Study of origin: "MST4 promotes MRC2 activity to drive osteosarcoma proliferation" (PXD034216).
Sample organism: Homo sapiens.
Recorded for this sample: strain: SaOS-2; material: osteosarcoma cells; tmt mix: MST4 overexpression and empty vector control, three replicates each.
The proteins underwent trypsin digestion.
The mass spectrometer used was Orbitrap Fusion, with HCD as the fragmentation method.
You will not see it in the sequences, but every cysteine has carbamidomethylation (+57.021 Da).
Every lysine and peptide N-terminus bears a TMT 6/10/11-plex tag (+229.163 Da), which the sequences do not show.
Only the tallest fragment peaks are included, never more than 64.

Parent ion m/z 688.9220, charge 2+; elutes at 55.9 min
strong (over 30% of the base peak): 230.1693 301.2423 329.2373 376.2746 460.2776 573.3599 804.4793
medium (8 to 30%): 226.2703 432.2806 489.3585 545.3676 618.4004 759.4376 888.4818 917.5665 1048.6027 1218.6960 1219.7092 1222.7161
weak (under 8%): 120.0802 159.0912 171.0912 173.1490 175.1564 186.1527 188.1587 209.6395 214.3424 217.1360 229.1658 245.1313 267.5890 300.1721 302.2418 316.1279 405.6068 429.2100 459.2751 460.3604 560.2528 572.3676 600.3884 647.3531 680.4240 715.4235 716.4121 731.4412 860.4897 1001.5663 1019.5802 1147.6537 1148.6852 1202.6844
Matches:
- VMIWELK - secure, 99%
Modifications: only the fixed ones; Theoretical neutral mass: 1375.8303 Da; Matched intensity: 80%; Bond coverage: 6 of 6; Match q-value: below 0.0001; Taxon: Homo sapiens; Measured neutral mass: 1375.829 Da; Order not fixed by the main ion series: none
Ion assignments:
159.0912,immonium W
217.1360,internal MI-CO
230.1693,cleaved tag
245.1313,internal MI
300.1721,internal IW
301.2423,a1
316.1279,internal WE
329.2373,b1
376.2746,y1
429.2100,internal IWE
432.2806,a2
460.2776,b2
489.3585,y2
545.3676,a3
560.2528,internal MIWE
573.3599,b3
600.3884,y3-H2O
618.4004,y3
731.4412,a4
759.4376,b4
804.4793,y4
860.4897,a5
888.4818,b5
917.5665,y5
1001.5663,b6
1048.6027,y6